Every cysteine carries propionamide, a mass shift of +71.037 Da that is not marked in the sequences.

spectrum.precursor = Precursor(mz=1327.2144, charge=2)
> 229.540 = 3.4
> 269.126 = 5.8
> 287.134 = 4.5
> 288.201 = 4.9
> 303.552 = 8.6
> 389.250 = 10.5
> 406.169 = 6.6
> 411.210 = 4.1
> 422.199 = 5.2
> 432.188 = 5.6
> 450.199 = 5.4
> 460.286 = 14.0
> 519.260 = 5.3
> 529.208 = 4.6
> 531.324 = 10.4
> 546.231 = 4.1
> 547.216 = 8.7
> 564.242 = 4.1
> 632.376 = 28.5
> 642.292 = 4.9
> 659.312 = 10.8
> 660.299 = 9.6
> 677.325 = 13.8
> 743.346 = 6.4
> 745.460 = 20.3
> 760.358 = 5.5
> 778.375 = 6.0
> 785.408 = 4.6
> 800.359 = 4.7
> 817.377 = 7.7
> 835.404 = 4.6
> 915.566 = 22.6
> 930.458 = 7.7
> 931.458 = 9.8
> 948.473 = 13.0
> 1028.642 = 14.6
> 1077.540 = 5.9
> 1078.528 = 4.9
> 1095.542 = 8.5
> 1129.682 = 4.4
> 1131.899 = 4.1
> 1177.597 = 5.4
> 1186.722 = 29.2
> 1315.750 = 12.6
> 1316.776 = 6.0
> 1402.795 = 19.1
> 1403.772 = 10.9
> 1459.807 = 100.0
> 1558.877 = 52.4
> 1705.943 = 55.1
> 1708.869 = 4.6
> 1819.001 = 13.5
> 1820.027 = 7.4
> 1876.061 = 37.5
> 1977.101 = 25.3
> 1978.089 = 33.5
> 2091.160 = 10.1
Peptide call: SAAGYNLTGLFVGSEGTLGLITAATLR [very high]
PTMs: none | Formula: C118H193N31O38 | Calculated mass: 2652.4123 Da | Mass error: +0.7 ppm | Explained intensity: 88% | Backbone bonds with an ion: 21 of 26 | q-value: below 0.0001 | From protein: Probable D-lactate dehydrogenase, mitochondrial (LDHD, A0AAA9SMC1) | Precursor neutral mass: 2652.414 Da | Residues the ladder does not order: S1-G4, G19-L20, L26-R27
Annotation: 269.13 -> b4-18 | 287.13 -> b4 | 288.20 -> y2 | 389.25 -> y3 | 406.17 -> int. AGYN | 432.19 -> b5-18 | 450.20 -> b5 | 460.29 -> y4 | 531.32 -> y5 | 546.23 -> b6-18 | 547.22 -> b6-17 | 564.24 -> b6 | 632.38 -> y6 | 659.31 -> b7-18 | 660.30 -> b7-17 | 677.33 -> b7 | 745.46 -> y7 | 760.36 -> b8-18 | 778.38 -> b8 | 817.38 -> b9-18 | 835.40 -> b9 | 915.57 -> y9 | 930.46 -> b10-18 | 931.46 -> b10-17 | 948.47 -> b10 | 1028.64 -> y10 | 1077.54 -> b11-18 | 1078.53 -> b11-17 | 1095.54 -> b11 | 1129.68 -> y11 | 1177.60 -> b12-17 | 1186.72 -> y12 | 1315.75 -> y13 | 1402.80 -> y14 | 1459.81 -> y15 | 1558.88 -> y16 | 1705.94 -> y17 | 1819.00 -> y18 | 1876.06 -> y19 | 1977.10 -> y20 | 1978.09 -> y20 M+1

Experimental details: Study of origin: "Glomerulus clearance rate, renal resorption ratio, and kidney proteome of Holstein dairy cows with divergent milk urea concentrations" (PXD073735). Organism of origin: Bos taurus. Proteins were proteolysed with trypsin. For these measurements the instrument was Q Exactive HF.